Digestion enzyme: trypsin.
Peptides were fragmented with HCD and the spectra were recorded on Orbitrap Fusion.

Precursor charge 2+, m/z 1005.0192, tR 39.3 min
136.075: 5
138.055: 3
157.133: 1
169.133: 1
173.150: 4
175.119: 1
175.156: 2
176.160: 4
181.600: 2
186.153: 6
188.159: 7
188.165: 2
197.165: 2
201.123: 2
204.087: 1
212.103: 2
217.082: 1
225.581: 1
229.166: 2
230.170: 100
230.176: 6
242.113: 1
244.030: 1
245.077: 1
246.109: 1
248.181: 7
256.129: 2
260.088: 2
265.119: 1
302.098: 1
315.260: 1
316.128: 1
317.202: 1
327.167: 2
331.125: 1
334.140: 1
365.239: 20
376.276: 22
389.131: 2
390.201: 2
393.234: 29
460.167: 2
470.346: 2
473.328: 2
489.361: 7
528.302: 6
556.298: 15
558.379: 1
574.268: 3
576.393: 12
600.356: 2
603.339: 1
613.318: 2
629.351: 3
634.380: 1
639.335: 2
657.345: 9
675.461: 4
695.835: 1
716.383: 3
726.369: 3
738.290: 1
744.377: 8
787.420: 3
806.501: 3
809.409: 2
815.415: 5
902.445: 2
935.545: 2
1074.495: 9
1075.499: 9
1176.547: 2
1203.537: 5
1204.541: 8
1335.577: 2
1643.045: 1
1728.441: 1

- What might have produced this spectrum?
  (+229.16)-YYTSASGDEMVSLK(+229.16) (prob. 0.99)

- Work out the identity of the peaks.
  136.075 = imm Y, 201.123 = int SL, 217.082 = int DE-CO, 230.170 = cleaved tag, 245.077 = int DE, 246.109 = int SAS, 260.088 = int SGD, 265.119 = int YT, 302.098 = int GDE, 331.125 = int ASGD, 365.239 = a1+, 376.276 = y1+, 389.131 = int SGDE, 393.234 = b1+, 489.361 = y2+, 528.302 = a2+, 556.298 = b2+, 558.379 = y3-H2O+, 576.393 = y3+, 629.351 = a3+, 639.335 = b3-H2O+, 657.345 = b3+, 675.461 = y4+, 716.383 = a4+, 726.369 = b4-H2O+, 744.377 = b4+, 787.420 = a5+, 806.501 = y5+, 815.415 = b5+, 902.445 = b6+, 935.545 = y6+, 1074.495 = b8+, 1075.499 = b8+ isotope, 1203.537 = b9+

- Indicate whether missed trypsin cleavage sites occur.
  None were missed.

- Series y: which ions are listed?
  y1, y2, y3, y4, y5 and y6.